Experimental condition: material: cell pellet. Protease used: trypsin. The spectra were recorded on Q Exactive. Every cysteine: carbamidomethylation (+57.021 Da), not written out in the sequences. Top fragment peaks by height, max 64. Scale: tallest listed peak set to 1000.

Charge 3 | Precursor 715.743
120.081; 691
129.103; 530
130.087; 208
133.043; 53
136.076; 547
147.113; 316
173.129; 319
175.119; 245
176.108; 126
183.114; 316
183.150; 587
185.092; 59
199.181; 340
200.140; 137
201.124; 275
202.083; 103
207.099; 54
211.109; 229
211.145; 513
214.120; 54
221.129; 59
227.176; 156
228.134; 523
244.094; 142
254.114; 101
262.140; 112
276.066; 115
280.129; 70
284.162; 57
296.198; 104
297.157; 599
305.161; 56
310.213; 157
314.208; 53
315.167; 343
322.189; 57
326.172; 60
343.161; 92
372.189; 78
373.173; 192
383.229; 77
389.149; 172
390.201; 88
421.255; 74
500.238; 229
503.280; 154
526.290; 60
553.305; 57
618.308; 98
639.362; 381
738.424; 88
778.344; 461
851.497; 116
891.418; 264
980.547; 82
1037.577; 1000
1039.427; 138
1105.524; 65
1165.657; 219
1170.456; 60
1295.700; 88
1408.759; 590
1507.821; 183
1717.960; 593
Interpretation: LNSLPIVNEKGELVAFVFR
Match probability: 99%
Modified residues: none | Chemical formula: C100H161N25O27 | Calculated monoisotopic mass: 2144.1994 Da | Share of listed intensity explained: 62% | Bond coverage: 14 of 18 | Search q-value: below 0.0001
Marked peaks: 120.081 F immonium, 173.129 internal SL-CO, 175.119 y1, 183.114 internal SL-H2O, 183.150 internal LP-CO, 200.140 a2, 201.124 internal SL, 202.083 internal NS, 211.109 b2-NH3, 211.145 internal LP, 214.120 internal VN, 228.134 b2, 244.094 internal NE, 297.157 b3-H2O, 305.161 y2-NH3, 310.213 internal PIV, 315.167 b3, 322.189 y2, 343.161 internal VNE, 372.189 internal NEK, 421.255 y3, 639.362 y5, 738.424 y6, 851.497 b8, 980.547 b9, 1037.577 y9, 1165.657 b11, 1408.759 y12, 1507.821 y13, 1717.960 y15
Likely interfering peptide: LLSITEPSSIDVLCDIQDK/3 at m/z 716.04, with 147.113 y1, 227.176 b2, 262.140 y2, 314.208 b3, 390.201 y3, 503.280 y4, 618.308 y5, 778.344 y6, 891.418 y7, 1105.524 y9